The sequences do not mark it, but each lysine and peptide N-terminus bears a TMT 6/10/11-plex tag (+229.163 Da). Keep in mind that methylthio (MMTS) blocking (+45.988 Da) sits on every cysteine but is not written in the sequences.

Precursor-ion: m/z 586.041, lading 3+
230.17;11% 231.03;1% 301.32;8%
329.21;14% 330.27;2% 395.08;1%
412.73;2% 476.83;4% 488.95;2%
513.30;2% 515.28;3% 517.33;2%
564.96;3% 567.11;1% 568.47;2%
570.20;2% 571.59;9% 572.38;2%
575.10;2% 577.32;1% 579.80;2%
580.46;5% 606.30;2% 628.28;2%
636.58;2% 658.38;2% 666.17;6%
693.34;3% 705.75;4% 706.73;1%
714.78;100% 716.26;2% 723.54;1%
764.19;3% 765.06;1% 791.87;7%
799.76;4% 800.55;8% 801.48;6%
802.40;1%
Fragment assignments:
666.17 y10++
714.78 y11++ +P
476.83 y11+++
329.21 b1 +V
412.73 b6++
515.28 y2-NH3
301.32 a1
Interpretation: VPPTVTSTVLKR
Certainty: 90%
Competing matches: none
Calculated monoisotopic mass: 1755.1024 Da | Intensity explained: 58% | Cleavages seen: 3 of 11 | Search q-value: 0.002 | Protein: Collagen alpha-1(XII) chain (COL12A1, Q99715) | Position in protein: 1043-1054 | Organism: Homo sapiens | Neutral mass: 1755.101 Da

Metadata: Biological source: Homo sapiens. Sample details: material: decellularised tumour scaffold; clinical group: myxoid liposarcoma. Cleaved with trypsin. Spectra were recorded on Orbitrap Fusion using CID fragmentation. Fragments were measured at unit resolution, so match them within 0.5 m/z.